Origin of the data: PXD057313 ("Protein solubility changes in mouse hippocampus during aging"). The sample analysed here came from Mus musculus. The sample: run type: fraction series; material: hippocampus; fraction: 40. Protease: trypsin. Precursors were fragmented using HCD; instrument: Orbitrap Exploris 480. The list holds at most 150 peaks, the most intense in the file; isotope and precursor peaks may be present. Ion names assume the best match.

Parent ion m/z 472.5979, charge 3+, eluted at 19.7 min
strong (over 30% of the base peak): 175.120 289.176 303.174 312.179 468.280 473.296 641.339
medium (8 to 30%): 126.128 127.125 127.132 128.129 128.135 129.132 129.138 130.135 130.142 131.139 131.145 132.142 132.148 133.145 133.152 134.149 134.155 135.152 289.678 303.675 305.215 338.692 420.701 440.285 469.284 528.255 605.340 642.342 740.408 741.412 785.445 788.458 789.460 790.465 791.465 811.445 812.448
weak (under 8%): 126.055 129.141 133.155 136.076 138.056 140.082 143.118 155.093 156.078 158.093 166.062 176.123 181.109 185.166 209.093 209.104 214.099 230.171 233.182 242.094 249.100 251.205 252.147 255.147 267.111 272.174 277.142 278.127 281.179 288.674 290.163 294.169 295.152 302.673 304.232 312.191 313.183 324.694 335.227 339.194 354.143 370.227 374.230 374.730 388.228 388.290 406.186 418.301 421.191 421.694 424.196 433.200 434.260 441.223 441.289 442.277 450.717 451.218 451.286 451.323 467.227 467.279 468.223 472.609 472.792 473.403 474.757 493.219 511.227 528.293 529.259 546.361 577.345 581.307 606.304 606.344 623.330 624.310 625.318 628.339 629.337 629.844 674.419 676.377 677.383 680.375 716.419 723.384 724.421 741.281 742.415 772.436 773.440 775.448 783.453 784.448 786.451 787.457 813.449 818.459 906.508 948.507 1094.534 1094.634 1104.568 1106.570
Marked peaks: y1 (175.12); y2 (312.18); y3 (441.22); y4 (528.26); y5 (641.34); y6 (740.41); y7 (811.45); y8 (948.51); y8 2+ (474.76); b1 (468.28); b2 (605.34); b2 2+ (303.17); b3 (676.38); b3 2+ (338.69); b4 (775.45); b4 2+ (388.23); y1-NH3 (158.09); y2-NH3 (295.15); y3-NH3 (424.20); y4-NH3 (511.23); y5-H2O (623.33); y5-NH3 (624.31); y6-NH3 (723.38); b2-H2O 2+ (294.17); a1 (440.29); a2 (577.35); internal HA-CO (181.11); internal HA (209.10); internal EH-H2O (249.10); internal EH (267.11); internal SEH (354.14); internal ISEH (467.23); Imm-Y (136.08); intact tag (305.22); reporter (126.13); reporter (127.13); reporter (127.13); reporter (128.13); reporter (128.14); reporter (129.13); reporter (129.14); reporter (129.14); reporter (130.14); reporter (130.14); reporter (131.14); reporter (131.15); reporter (132.14); reporter (132.15); reporter (133.15); reporter (133.15); reporter (133.16); reporter (134.15); reporter (134.16); reporter (135.15); y1 iso1 (176.12); b2 2+ iso1 (303.68); y2 iso1 (313.18); b3 2+ iso1 (339.19); a1 iso1 (441.29); b1 iso1 (469.28); y4 iso1 (529.26); b2 iso1 (606.34); y5-NH3 iso1 (625.32); y5 iso1 (642.34); b3 iso1 (677.38); y6 iso1 (741.41); y6 iso2 (742.42); y7 iso1 (812.45); y7 iso2 (813.45)
Candidate sequences:
#1 [TMTpro]-YHAVISEHR: very high
Chemical formula: C57[13C]7H99N17[15N]2O17; Calculated mass: 1414.7642 Da; Precursor error: +5.4 ppm; Matched intensity: 73%; Bonds covered: 8 of 8; From protein: Coiled-coil domain-containing protein 127 (Ccdc127, Q3TC33); Protein's organism: Mus musculus; Neutral mass: 1414.772 Da; Residues whose order the peaks leave open: none